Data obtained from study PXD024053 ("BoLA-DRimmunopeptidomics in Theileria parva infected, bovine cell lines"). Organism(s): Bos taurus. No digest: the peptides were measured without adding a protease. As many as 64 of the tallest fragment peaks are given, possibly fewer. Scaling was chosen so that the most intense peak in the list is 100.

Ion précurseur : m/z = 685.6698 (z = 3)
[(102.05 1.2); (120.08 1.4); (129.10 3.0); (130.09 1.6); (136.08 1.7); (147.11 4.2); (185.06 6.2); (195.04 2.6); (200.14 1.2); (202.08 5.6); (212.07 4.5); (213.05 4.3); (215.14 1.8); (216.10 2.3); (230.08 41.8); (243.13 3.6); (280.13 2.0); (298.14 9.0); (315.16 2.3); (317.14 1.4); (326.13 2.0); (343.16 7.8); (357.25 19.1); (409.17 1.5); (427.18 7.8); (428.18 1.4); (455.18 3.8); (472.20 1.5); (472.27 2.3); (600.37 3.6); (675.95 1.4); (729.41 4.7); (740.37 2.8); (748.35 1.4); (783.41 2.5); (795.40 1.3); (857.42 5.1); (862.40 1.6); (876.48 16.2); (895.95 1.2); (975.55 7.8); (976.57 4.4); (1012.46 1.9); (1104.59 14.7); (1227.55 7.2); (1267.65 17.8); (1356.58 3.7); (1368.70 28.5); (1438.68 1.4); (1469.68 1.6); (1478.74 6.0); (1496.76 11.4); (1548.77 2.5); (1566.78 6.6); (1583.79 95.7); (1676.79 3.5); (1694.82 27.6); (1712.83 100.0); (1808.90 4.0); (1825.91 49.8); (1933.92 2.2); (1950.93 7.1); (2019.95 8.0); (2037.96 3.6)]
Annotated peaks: 147.11 is y_1, 357.25 is y_3, 472.27 is y_4, 600.37 is y_5, 729.41 is y_6, 876.48 is y_7, 975.55 is y_8, 1104.59 is y_9, 1267.65 is y_10, 1368.70 is y_11, 1496.76 is y_12, 1583.79 is y_13, 1712.83 is y_14, 1825.91 is y_15, 230.08 is b_2, 343.16 is b_3, 472.20 is b_4, 129.10 is y_1-H2O, 130.09 is y_1-NH3, 1478.74 is y_12-H2O, 740.37 is y_12-NH3(2+), 1694.82 is y_14-H2O, 1808.90 is y_15-NH3, 212.07 is b_2-H2O, 213.05 is b_2-NH3, 326.13 is b_3-NH3, 455.18 is b_4-NH3, 202.08 is a_2, 315.16 is a_3, 215.14 is internal LE-CO, 216.10 is internal SQ, 243.13 is internal LE, 317.14 is internal SQT, 102.05 is Imm-E, 120.08 is Imm-F, 136.08 is Imm-Y
Peptide: DNLESQTYEVFEKDPIK
Certainty: 99%
Modifications: none; Monoisotopic mass: 2053.9844 Da; Backbone bonds with an ion: 14 of 16; Protein's organism: Bos taurus; Neutral mass: 2053.988 Da